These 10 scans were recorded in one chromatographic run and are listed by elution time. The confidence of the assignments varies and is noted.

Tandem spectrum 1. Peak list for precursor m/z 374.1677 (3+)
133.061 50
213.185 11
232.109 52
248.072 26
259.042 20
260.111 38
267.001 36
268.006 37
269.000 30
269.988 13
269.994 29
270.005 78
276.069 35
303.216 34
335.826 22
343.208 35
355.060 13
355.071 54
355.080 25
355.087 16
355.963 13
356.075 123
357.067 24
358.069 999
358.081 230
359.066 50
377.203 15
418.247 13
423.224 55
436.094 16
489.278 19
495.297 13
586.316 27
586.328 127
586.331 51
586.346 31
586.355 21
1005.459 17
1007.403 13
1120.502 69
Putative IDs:
* DC[Carbamidomethyl]C[Carbamidomethyl]VPADKR, very likely
Precursor mass error: +1.0 ppm
Share of listed intensity explained: 15%
Protein's organism: Pongo pygmaeus
Peak annotations: 1120.502 precursor; 423.224 y(7)^2+; 586.331 y(5); 343.208 y(6)^2+; 276.069 b(2); 303.216 y(2); 248.072 a(2); 335.826 y(8)^3+; 489.278 y(4); 1005.459 y(8); 436.094 b(3); 418.247 y(3)

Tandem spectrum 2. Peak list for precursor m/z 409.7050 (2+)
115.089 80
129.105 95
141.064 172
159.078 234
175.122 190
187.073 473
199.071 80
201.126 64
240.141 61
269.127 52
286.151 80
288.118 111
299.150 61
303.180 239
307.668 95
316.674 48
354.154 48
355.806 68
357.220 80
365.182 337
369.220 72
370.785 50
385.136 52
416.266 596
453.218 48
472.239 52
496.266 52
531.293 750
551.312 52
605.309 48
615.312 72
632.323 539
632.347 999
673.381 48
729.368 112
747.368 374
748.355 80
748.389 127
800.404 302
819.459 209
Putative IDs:
* ADTDLQR, near certain
Precursor mass error: +3.0 ppm
Share of listed intensity explained: 64%
Protein's organism: Pan troglodytes
Peak annotations: 632.347 y(5); 531.293 y(4); 416.266 y(3); 187.073 b(2); 747.368 y(6); 365.182 y(6)-H2O^2+; 303.180 y(2); 159.078 a(2); 175.122 y(1); 288.118 b(3); 307.668 y(5)-H2O^2+; 286.151 y(2)-NH3; 615.312 y(5)-NH3; 385.136 b(4)-H2O; 316.674 y(5)^2+

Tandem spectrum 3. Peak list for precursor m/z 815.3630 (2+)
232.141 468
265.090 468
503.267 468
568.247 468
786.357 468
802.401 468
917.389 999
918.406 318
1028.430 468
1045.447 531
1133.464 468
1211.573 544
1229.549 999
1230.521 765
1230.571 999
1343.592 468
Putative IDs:
* GTQNPSQDQGNSPSGR, very likely
Precursor mass error: -1.5 ppm
Share of listed intensity explained: 52%
Protein's organism: Pongo pygmaeus
Peak annotations: 917.389 y(9); 1229.549 y(12); 1045.447 y(10); 232.141 y(2); 503.267 y(5); 568.247 b(6)-NH3; 1028.430 y(10)-NH3; 1343.592 y(13)

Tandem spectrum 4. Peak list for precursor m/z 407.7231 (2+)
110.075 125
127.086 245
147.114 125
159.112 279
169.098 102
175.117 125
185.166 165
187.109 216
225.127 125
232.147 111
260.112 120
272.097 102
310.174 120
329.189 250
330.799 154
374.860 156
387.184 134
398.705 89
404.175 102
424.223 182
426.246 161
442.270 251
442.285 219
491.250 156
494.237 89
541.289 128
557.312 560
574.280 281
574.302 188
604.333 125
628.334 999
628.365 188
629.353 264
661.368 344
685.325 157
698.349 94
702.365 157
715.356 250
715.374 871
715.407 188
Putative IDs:
* VSADLPGR, very likely
Precursor mass error: -3.5 ppm
Share of listed intensity explained: 45%
Peak annotations: 628.334 y(6); 715.374 y(7); 557.312 y(5); 159.112 a(2); 442.270 y(4); 329.189 y(3); 187.109 b(2); 387.184 internal-SADL; 175.117 y(1); 169.098 b(2)-H2O; 698.349 y(7)-NH3

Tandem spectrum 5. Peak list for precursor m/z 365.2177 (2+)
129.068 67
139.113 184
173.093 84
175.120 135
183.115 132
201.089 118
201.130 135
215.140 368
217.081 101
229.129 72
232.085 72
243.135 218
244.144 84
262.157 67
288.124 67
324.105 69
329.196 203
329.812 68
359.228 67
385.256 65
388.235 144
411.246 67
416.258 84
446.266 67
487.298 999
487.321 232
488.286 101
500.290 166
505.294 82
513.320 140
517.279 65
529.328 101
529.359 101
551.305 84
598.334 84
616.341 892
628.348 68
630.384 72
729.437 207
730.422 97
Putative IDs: none found

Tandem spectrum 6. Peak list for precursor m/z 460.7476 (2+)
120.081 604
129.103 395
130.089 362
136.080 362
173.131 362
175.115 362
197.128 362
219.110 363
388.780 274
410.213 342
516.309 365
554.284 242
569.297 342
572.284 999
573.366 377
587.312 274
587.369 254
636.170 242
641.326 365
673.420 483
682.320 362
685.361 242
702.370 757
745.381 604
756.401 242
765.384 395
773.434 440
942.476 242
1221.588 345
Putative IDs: unidentified

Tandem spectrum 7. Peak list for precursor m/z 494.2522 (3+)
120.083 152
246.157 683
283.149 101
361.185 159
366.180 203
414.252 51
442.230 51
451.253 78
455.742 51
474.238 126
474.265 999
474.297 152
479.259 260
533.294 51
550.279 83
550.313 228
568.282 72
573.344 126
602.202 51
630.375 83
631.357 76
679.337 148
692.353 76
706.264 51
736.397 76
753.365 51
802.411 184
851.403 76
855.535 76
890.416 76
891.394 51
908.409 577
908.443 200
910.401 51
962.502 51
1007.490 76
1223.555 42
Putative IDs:
* DHLLAEGDGVLDAR, near certain
Precursor mass error: +2.0 ppm
Share of listed intensity explained: 63%
Protein's organism: Pan troglodytes
Peak annotations: 474.265 y(4); 246.157 y(2); 908.409 b(9); 479.259 b(4); 366.180 b(3); 802.411 y(8); 361.185 y(3); 679.337 b(6); 573.344 y(5); 851.403 b(8); 890.416 b(9)-H2O; 1007.490 b(10)

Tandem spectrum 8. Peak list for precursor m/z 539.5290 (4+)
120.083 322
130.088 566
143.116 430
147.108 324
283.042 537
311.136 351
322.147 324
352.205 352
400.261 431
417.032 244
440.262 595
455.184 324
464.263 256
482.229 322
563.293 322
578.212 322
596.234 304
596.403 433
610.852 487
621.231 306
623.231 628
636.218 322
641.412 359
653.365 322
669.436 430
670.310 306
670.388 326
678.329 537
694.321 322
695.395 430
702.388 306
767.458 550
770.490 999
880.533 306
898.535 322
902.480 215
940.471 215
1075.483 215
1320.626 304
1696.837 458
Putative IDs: unidentified

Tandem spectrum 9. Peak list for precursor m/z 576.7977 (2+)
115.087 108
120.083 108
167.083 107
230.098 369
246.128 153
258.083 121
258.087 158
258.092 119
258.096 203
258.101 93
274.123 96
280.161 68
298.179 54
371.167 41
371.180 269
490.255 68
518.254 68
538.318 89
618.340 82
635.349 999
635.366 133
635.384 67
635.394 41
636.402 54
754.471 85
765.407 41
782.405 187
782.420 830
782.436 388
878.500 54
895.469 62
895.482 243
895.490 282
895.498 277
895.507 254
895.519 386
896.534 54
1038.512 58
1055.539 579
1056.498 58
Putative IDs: none found

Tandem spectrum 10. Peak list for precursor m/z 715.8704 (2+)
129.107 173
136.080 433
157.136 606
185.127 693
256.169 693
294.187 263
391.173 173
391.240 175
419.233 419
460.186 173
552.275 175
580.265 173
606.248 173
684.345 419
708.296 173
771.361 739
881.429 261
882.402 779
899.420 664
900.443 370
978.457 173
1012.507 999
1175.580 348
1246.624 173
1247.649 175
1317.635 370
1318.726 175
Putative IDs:
* IAAYLQSDQFFK, near certain
Precursor mass error: +1.5 ppm
Share of listed intensity explained: 75%
Protein's organism: Pan troglodytes
Peak annotations: 1012.507 y(8); 882.402 y(7)-NH3; 771.361 y(6); 185.127 b(2); 256.169 b(3); 899.420 y(7); 157.136 a(2); 419.233 b(4); 684.345 y(5); 1317.635 y(11); 1175.580 y(9); 294.187 y(2); 881.429 y(7)-H2O; 552.275 y(4)-NH3; 1246.624 y(10)

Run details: Organisms in this study: Pan troglodytes and Pongo pygmaeus. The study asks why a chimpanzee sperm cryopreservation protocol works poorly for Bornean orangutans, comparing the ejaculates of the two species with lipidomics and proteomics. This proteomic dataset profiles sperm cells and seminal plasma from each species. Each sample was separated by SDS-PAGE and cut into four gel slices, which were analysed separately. Experimental condition: material: sperm cells. Proteolysis: trypsin. Tandem mass spectra were obtained on Orbitrap Fusion.